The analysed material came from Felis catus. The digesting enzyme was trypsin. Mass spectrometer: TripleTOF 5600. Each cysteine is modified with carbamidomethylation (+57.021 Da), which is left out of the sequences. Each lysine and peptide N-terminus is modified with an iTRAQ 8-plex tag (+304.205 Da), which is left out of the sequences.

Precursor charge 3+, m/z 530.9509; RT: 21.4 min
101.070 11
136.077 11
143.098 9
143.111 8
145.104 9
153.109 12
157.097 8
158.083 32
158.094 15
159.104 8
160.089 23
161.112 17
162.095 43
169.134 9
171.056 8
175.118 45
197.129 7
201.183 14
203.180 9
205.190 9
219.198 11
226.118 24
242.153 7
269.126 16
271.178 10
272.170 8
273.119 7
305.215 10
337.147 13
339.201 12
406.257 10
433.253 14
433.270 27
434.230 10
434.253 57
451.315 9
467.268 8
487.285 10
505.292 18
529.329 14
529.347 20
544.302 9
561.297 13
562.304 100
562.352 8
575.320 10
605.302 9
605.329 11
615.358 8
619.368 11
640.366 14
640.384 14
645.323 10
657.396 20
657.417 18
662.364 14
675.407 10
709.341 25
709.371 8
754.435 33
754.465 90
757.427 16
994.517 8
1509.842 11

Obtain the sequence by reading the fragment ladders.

A precursor at m/z 530.9509 with charge 3+ means a neutral mass of 1589.831 Da.

Start at 19.018 (water plus a proton) and follow the y series from the C-terminus:
y1 175.118: +156.100 = R
y 529.347: +354.229 = a gap of unknown composition
y 657.396: +128.049 = Q
y 754.465: +97.069 = P
From the final y ion to the whole peptide (MH+): 836.37 = a gap of unknown composition

Reading the b ions from the N-terminus, with a proton (1.007) as the start:
b1 434.253: +433.246 = E with the terminal +304.21
b2 505.292: +71.039 = A
b3 562.304: +57.012 = G
b4 709.341: +147.037 = M(+15.99)

From b 709.341, y 754.465 and the neutral mass: 128.04 = Q

The steps fix EAGM[+15.9949]QPQ{354.229}R, where a mass stands for residues that they leave open.

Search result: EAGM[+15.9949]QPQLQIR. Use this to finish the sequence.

354.229: LQI, 354.227 by calculation
Total: 1589.850 Da calculated, 1589.831 Da from the precursor.

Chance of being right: 0.99
Peak labels: y1 = 175.118, y4 = 529.347, y5 = 657.396, y6 = 754.465, b1 = 434.253, b2 = 505.292, b3 = 562.304, b4 = 709.341, y1-NH3 = 158.094, y2-NH3 = 271.178, y5-NH3 = 640.384, y7-NH3^2 = 433.253, b2-H2O = 487.285, b3-H2O = 544.302, a1 = 406.257, int(QP) = 226.118, int(PQL) = 339.201, imm. Q = 101.070